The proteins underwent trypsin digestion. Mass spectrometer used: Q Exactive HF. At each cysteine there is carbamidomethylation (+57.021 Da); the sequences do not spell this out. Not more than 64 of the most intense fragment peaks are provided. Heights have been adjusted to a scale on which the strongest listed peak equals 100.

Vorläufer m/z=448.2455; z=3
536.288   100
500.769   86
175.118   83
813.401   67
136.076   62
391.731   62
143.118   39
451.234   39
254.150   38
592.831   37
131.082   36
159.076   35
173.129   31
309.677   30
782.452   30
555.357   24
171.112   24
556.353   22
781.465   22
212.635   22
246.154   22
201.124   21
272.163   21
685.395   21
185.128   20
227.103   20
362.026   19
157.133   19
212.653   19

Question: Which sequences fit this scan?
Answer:
  ASLAVAPDRWTR - 99%

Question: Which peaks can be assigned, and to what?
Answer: 131.082 (a2), 143.118 (AV-CO internal), 157.133 (LA-CO internal), 159.076 (b2), 171.112 (AV internal), 173.129 (SL-CO internal), 175.118 (y1), 185.128 (LA internal), 201.124 (SL internal), 254.150 (b3-H2O), 272.163 (b3), 309.677 (y4++), 451.234 (y7++), 500.769 (y8++), 536.288 (y9++), 592.831 (y10++), 813.401 (y6-NH3)

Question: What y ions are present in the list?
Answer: y1, y4, y7, y8, y9 and y10.

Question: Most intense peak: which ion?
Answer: m/z 536.288 is due to y9++, that is, the last 9 residues (AVAPDRWTR), charge 2+.

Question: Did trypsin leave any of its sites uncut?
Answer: Total missed: 1 (after R9).

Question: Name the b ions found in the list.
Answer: b2 and b3.